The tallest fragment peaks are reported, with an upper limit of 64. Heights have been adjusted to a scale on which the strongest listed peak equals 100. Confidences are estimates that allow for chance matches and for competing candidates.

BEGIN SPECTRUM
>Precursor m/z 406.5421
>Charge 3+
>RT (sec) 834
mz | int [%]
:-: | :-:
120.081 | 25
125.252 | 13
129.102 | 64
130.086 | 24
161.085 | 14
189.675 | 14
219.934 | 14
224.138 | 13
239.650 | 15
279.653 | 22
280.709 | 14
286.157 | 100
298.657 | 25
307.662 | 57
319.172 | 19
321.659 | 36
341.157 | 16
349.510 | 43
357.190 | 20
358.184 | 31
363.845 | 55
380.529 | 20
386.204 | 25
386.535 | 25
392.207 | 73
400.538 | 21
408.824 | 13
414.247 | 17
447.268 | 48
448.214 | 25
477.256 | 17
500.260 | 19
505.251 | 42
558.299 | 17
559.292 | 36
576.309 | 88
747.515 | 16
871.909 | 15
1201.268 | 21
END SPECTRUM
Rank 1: [Carbamyl]-GTRFHESRGK, probable, 85%; something unlisted, outside chance, 15%
Modifications: carbamylation on the N-terminus
Bond coverage: 5 of 9
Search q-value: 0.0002
From protein: Set1/Ash2 histone methyltransferase complex subunit ASH2 isoform X1 (LOC113500636, A0A7E5W9X6)
Protein's organism: Trichoplusia ni
Neutral mass: 1216.604 Da
Residues the ladder does not order: T2-R3, S7-K10
Annotated peaks: immonium F 120.081; y1-H2O 129.102; y1-NH3 130.086; y4++ 224.138; y5-H2O++ 279.653; b5++ 321.659; b3-NH3 341.157; y6++ 357.190; b3 358.184; precursor-H2O+++ 400.538; y4 447.268; a4 477.256; y8-NH3++ 500.260; b4 505.251; y5-H2O 558.299; y9++ 559.292; y5 576.309

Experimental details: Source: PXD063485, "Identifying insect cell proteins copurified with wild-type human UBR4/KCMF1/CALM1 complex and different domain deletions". The sample originates from Trichoplusia ni. Human UBR4/KCMF1/CALM1 E4 ubiquitin ligase complexes (wild type and deletions of the KCMF1 ZZ-DZB domain, the UBR4 BS2 domain or the UBR4 UBL domain) were purified from insect cells. LC-MS identified insect proteins that copurify with the complexes, looking for proteins lost on domain deletion. Digests with three proteases were used to map the native N-termini of the copurified proteins. Each run is a combined search result covering several complex variants. Sample conditions: strain: High Five cells; material: purified recombinant human UBR4/KCMF1/CALM1 complex with copurified insect proteins; extract: HisTrap affinity and size-exclusion purification. The peptides result from digestion with trypsin. Acquisition details: instrument Orbitrap Exploris 480, fragmentation HCD.